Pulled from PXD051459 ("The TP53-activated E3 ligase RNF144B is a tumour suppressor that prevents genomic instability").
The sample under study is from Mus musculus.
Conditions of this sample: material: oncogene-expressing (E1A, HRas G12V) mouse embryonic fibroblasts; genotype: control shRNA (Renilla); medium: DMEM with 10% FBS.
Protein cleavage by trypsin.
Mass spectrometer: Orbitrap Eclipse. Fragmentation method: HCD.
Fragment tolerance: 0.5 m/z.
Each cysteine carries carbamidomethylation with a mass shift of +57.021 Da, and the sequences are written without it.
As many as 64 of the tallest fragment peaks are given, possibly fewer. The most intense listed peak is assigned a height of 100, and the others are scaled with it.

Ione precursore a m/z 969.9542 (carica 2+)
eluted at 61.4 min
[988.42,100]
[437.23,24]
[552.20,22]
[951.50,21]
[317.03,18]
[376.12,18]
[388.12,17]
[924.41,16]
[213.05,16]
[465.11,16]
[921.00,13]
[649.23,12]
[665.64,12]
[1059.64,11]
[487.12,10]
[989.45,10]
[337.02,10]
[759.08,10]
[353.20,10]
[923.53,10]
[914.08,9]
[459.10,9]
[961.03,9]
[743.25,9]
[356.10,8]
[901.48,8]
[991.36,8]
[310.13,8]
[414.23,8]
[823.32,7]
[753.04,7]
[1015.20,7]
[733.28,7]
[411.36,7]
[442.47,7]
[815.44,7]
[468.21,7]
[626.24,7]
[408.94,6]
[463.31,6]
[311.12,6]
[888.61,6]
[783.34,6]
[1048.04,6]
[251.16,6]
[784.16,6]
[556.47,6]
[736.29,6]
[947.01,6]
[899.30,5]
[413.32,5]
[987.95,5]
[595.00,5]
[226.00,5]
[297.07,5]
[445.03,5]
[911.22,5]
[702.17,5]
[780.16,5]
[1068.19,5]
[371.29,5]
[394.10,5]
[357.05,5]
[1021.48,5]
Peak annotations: 552.20 -> y5 | 988.42 -> y10 | 1059.64 -> y11 +A | 317.03 -> b3 +MGQ | 388.12 -> b4 +A | 487.12 -> b5 +V | 823.32 -> b9 | 951.50 -> b11 +GA | 437.23 -> y4-H2O | 371.29 -> b4-NH3 | 459.10 -> a5 | 923.53 -> a11 | 961.03 -> precursor-H2O++ | 989.45 -> y10 iso1
Peptide matches:
1. MGQAVPAPAGAPPGGQPDYSA	85%
2. something unlisted	15%
Modified residues: none
Formula: C84H127N23O28S
Theoretical neutral mass: 1937.8942 Da
Explained intensity: 42%
From protein: Far upstream element-binding protein 1 (Fubp1, Q91WJ8)
Specificity: one end was not made by the enzyme